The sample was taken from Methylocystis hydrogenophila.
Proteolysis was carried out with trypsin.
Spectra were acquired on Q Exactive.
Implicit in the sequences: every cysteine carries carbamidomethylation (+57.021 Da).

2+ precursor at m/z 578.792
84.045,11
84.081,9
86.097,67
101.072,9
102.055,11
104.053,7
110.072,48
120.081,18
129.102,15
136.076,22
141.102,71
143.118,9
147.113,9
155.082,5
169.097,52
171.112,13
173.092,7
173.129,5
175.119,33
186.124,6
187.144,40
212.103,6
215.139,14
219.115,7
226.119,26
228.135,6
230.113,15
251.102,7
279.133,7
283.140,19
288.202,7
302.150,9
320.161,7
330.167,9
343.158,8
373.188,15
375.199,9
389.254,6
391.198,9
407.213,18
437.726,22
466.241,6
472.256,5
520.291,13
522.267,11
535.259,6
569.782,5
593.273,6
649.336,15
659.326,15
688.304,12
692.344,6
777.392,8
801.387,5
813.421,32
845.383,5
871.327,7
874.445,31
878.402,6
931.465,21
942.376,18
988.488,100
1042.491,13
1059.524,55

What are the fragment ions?
175.119  y1 +R
288.202  y2 +L
389.254  y3 +T
520.291  y4 +M
649.336  y5 +E
777.392  y6 +Q
874.445  y7 +P
437.726  y7++
931.465  y8 +G
466.241  y8++
988.488  y9 +G
1059.524  y10 +A
169.097  b2 +PA
226.119  b3 +G
283.140  b4 +G
1042.491  y10-NH3
141.102  a2
569.782  p-H2O++
155.082  GP internal
187.144  TL-CO internal
212.103  GGP internal
215.139  TL internal
84.045  imm. E-H2O
86.097  imm. L/I
101.072  imm. Q
102.055  imm. E
104.053  imm. M

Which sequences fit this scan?
PAGGPQEMTLR
Match probability: 0.99

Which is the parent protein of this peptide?
DUF3526 domain-containing protein (F7D13_08465, A0ABX6EHZ3, Methylocystis rosea), residues 344 to 354.

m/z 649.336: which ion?
m/z 649.336 is assigned as y5, that is, the last 5 residues (EMTLR), charge 1+.

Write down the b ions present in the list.
b2, b3 and b4.